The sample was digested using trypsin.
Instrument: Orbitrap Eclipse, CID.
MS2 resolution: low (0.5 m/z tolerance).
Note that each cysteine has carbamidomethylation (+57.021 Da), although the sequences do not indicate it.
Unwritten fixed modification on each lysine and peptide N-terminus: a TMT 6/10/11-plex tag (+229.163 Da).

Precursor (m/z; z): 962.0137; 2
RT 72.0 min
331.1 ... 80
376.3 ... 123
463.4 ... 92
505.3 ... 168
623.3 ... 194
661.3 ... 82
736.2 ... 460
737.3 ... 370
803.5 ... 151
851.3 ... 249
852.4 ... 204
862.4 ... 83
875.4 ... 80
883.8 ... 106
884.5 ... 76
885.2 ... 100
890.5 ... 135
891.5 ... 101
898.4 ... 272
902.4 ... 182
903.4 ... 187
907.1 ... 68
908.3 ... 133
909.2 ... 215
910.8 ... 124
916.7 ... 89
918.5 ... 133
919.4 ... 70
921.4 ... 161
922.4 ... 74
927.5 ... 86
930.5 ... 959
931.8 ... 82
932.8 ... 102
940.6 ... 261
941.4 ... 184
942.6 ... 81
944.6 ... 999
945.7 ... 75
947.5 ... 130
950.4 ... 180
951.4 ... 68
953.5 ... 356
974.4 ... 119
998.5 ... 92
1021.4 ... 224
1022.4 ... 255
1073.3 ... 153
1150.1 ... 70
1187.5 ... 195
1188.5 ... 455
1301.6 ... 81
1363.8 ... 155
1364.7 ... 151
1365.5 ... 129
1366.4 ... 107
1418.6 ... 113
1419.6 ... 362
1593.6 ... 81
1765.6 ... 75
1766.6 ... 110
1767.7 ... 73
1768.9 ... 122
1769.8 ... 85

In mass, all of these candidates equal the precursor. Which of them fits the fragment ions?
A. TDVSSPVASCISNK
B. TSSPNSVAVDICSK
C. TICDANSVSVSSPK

Pick B, TSSPNSVAVDICSK. Looking at matched b and y ions, we get 3 for A, 14 for B and 4 for C.

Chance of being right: 0.99
Ion assignments:
- 331.1: b1
- 376.3: y1
- 463.4: y2
- 505.3: b3
- 623.3: y3
- 661.3: y10(2+)
- 736.2: y4
- 803.5: b6
- 851.3: y5
- 884.5: b7-H2O
- 902.4: b7
- 950.4: y6
- 951.4: y6 M+1
- 1021.4: y7
- 1187.5: b10
- 1418.6: y11